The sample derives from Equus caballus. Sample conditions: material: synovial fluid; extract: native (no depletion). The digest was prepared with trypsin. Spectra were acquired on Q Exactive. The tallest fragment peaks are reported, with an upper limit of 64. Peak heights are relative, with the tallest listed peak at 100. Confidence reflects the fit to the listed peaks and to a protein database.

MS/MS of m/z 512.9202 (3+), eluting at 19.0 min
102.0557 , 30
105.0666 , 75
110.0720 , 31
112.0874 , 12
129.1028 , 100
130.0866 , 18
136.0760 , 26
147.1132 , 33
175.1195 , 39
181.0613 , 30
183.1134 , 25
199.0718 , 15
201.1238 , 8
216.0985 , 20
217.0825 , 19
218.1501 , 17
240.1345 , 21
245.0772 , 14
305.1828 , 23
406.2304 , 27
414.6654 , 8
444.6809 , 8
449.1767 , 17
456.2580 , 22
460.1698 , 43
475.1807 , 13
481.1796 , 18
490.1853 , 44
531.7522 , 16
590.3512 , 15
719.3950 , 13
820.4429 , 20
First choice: SQDEEKTEALTSAK
Confidence: almost certain
Error: +4.7 ppm
Share of listed intensity explained: 47%
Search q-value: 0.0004
Observed mass: 1535.739 Da
Residues whose order the peaks leave open: S1-Q2, D3-E4, E5-K6, A9-L10
Identified fragments: 102.0557 = imm. E, 129.1028 = y1-18, 130.0866 = y1-17, 147.1132 = y1, 199.0718 = b2-17, 201.1238 = y2-17, 216.0985 = b2, 218.1501 = y2, 305.1828 = y3, 406.2304 = y4, 460.1698 = b4, 590.3512 = y6, 719.3950 = y7, 820.4429 = y8